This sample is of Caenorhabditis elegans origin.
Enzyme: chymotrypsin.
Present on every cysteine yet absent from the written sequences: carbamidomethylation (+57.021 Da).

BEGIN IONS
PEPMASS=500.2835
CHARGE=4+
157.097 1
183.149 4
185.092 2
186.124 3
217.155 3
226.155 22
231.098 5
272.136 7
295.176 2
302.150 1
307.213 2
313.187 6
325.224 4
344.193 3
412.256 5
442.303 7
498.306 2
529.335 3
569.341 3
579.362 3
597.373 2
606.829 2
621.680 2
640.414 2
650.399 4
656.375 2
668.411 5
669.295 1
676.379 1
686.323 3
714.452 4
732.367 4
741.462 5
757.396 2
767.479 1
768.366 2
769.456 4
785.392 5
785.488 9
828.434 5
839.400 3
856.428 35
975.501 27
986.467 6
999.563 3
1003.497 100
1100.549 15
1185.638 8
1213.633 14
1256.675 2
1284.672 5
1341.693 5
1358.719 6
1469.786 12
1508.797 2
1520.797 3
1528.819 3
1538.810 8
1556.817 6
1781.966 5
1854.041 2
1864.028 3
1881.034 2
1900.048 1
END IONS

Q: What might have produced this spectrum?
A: RDEREVAFPIAGKSPKVV, probability 0.99

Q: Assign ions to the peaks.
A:
217.155 y2+
442.303 y4+
529.335 y5+
714.452 y7+
785.488 y8+
272.136 b2+
686.323 b5+
785.392 b6+
856.428 b7+
1003.497 b8+
1100.549 b9+
1213.633 b10+
1284.672 b11+
1341.693 b12+
1469.786 b13+
1556.817 b14+
1781.966 b16+
1881.034 b17+
767.479 y8-H2O+
669.295 b5-NH3+
768.366 b6-NH3+
839.400 b7-NH3+
986.467 b8-NH3+
1538.810 b14-H2O+
757.396 a6+
828.434 a7+
975.501 a8+
1185.638 a10+
1256.675 a11+
1528.819 a14+
999.563 prec++
157.097 internal SP-CO
185.092 internal SP
186.124 internal GK
226.155 internal PK
295.176 internal KSP-H2O
313.187 internal KSP
325.224 internal PKV
344.193 internal AGKS
412.256 internal SPKV

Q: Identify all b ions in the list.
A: b2, b5, b6, b7, b8, b9, b10, b11, b12, b13, b14, b16 and b17.